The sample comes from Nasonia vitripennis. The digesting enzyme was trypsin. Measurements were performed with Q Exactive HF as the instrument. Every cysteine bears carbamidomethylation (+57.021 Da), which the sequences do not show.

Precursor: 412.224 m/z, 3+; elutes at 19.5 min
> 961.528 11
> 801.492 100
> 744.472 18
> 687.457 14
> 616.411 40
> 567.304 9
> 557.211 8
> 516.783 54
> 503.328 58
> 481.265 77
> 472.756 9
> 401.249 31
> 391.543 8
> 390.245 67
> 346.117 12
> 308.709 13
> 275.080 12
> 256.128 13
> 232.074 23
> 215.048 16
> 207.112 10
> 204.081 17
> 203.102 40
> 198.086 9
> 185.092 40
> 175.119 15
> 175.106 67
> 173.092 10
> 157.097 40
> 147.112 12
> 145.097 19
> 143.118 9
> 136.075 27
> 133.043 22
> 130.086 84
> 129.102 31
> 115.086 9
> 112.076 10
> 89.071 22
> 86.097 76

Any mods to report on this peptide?
The answer is no.

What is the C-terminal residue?
R (arginine).

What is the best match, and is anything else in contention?
TTACGGALISKR (prob. 99%)

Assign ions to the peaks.
y8 (801.49) | y9^2 (481.27) | L/I immonium (86.10) | y3 (390.25) | a2 (175.11) | y4 (503.33) | y10^2 (516.78) | b2-H2O (185.09) | b2 (203.10) | y5 (616.41) | y8^2 (401.25) | internal-AC (232.07) | C(cam) immonium (133.04) | internal-TA-CO (145.10) | y7 (744.47) | internal-AC-CO (204.08) | y1 (175.12) | y6 (687.46) | b3-H2O (256.13) | y5^2 (308.71) | internal-CGG (275.08) | internal-ACGG (346.12) | y9 (961.53) | internal-TA (173.09) | y9-NH3^2 (472.76) | y11^2 (567.30)

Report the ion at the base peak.
m/z 801.492 is labelled y8, which refers to the last 8 residues (GGALISKR), charge 1+.